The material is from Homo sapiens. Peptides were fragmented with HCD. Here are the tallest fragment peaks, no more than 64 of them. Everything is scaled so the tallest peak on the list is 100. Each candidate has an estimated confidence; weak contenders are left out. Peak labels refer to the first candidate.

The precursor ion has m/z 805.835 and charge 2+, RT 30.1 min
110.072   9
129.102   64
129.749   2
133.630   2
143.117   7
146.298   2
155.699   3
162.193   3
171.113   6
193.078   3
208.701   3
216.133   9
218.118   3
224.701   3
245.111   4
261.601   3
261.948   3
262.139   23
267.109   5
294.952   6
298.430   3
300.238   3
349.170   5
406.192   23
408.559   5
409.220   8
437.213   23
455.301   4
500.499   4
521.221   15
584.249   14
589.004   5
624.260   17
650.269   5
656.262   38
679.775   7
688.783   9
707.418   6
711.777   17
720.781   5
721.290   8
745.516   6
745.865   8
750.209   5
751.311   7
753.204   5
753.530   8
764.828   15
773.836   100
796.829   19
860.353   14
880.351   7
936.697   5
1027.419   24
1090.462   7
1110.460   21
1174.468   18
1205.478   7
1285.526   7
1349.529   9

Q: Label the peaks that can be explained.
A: 110.072 [H immonium] | 143.117 [a2] | 171.113 [b2] | 216.133 [int(SK)] | 245.111 [y2-NH3] | 262.139 [y2] | 267.109 [int(EH)] | 349.170 [y3] | 406.192 [y4] | 409.220 [a4] | 437.213 [b4] | 521.221 [y5] | 584.249 [b5] | 624.260 [y11-CH4SO++] | 650.269 [y6] | 656.262 [y11++] | 688.783 [y12-CH4SO++] | 711.777 [y12-H2O++] | 720.781 [y12++] | 751.311 [y7] | 773.836 [parent-CH4SO++] | 796.829 [parent-H2O++] | 860.353 [b7] | 880.351 [y8] | 1027.419 [y9] | 1090.462 [b9] | 1110.460 [y10-CH4SO] | 1174.468 [y10] | 1205.478 [b10] | 1285.526 [b12-CH4SO] | 1349.529 [b12]

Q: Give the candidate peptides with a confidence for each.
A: AVEHM[+15.9949]FETEDGSKD, 99%